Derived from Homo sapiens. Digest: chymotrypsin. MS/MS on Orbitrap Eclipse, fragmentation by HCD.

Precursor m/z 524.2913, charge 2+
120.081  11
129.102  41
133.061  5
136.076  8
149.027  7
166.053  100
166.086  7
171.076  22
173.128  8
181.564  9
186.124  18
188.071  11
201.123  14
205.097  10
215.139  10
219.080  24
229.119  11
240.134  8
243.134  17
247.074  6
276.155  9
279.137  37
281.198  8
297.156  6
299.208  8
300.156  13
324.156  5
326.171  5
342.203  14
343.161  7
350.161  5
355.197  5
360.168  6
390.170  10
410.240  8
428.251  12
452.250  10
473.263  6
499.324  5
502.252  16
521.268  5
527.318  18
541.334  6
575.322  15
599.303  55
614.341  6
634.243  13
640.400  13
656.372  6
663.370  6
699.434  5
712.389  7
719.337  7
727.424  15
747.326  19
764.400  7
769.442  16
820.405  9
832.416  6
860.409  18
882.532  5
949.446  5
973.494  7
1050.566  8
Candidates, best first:
#1 GKIEVIEIM[Oxidation], firm
Chemical formula: C46H82N10O15S; Backbone bonds with an ion: 7 of 8; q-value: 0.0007; Precursor neutral mass: 1046.568 Da; Stretches of unproven order: G1-K2
Annotated peaks: 166.053 [y1], 279.137 [y2], 521.268 [y4], 186.124 [b2], 299.208 [b3], 428.251 [b4], 527.318 [b5], 640.400 [b6], 769.442 [b7], 882.532 [b8], 215.139 [y2-CH4SO], 390.170 [y3-H2O], 281.198 [b3-H2O], 410.240 [b4-H2O], 499.324 [a5], 342.203 [internal IEV]